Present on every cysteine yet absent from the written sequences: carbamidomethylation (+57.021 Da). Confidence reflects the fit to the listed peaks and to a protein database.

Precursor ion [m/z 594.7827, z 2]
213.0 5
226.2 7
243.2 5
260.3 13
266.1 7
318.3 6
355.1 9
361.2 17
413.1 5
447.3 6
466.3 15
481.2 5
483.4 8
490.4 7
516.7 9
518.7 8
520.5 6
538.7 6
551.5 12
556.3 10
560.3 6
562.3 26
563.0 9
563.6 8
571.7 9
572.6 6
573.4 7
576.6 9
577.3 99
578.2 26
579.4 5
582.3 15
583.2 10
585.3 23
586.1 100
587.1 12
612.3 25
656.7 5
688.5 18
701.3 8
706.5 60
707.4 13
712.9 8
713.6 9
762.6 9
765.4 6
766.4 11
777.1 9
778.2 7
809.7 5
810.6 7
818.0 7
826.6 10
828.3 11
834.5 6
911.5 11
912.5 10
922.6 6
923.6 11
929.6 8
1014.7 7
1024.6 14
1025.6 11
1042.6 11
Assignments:
y2	260.3
y3	361.2
y4	490.4
y5	577.3
y6	706.5
y7	834.5
b3	355.1
b4	483.4
b5	612.3
b7	828.3
b9	1042.6
y2-NH3	243.2
y5-NH3	560.3
b4-NH3	466.3
b8-H2O	911.5
precursor-H2O 2+	586.1
y5 iso1	578.2
y6 iso1	707.4
Call: [Ammonia-loss]-CPNKESETIK
Confidence: 99%
Next best: n/a
Formula: C49H81N13O19S | Calculated monoisotopic mass: 1187.5492 Da | Mass error: +1.4 ppm | Intensity explained: 51% | Residues the ladder does not order: C1-N3

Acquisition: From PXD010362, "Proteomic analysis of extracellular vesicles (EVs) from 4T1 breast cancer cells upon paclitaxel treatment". The biological material was derived from Mus musculus. Instrument of acquisition: LTQ Orbitrap Elite. Low-resolution MS/MS; allow 0.5 m/z on fragment masses.